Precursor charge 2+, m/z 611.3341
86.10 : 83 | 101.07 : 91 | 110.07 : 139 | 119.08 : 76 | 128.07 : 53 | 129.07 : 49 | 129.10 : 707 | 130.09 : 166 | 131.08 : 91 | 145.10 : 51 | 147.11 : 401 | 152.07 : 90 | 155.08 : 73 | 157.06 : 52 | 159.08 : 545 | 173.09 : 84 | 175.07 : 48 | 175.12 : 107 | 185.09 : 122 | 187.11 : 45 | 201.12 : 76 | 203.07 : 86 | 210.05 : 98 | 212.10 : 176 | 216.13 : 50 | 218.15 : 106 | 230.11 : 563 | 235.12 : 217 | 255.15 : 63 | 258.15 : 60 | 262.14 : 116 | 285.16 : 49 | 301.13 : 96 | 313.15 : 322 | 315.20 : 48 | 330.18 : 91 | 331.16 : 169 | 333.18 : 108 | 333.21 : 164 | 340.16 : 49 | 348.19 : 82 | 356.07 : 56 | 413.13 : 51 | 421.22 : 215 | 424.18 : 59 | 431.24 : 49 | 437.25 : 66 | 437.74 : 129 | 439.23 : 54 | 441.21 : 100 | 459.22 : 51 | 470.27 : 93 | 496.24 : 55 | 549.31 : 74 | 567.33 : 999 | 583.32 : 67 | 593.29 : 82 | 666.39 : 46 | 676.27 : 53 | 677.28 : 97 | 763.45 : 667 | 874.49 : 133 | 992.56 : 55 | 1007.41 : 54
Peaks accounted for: [(101.07, "Q immonium"), (110.07, "H immonium"), (129.07, "int. GA"), (129.10, "y1-H2O"), (130.09, "y1-NH3"), (131.08, "a2"), (145.10, "int. AT-CO"), (147.11, "y1"), (155.08, "int. AT-H2O"), (159.08, "b2"), (173.09, "int. AT"), (212.10, "b3-H2O"), (230.11, "b3"), (235.12, "int. PH"), (313.15, "b4-H2O"), (315.20, "y2-H2O"), (331.16, "b4"), (333.21, "y2"), (421.22, "int. PHK(+58.01)"), (431.24, "int. PVPH"), (437.74, "y7-NH3²⁺"), (441.21, "b5-H2O"), (459.22, "b5"), (470.27, "y3"), (549.31, "y4-H2O"), (567.33, "y4"), (666.39, "y5"), (763.45, "y6"), (874.49, "y7-NH3"), (992.56, "y8")]
Putative IDs:
#1 TGATQPVPHK(+58.01)K [leaning]
Precursor neutral mass: 1220.654 Da

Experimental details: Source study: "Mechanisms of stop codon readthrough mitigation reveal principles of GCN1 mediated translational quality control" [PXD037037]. The study's record names Caenorhabditis elegans and Homo sapiens. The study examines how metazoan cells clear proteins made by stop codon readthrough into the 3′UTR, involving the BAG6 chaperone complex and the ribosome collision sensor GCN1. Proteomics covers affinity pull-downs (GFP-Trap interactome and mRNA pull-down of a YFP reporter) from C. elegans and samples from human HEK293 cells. The proteins had been digested by trypsin. Instrument: Q Exactive HF; fragmentation: HCD.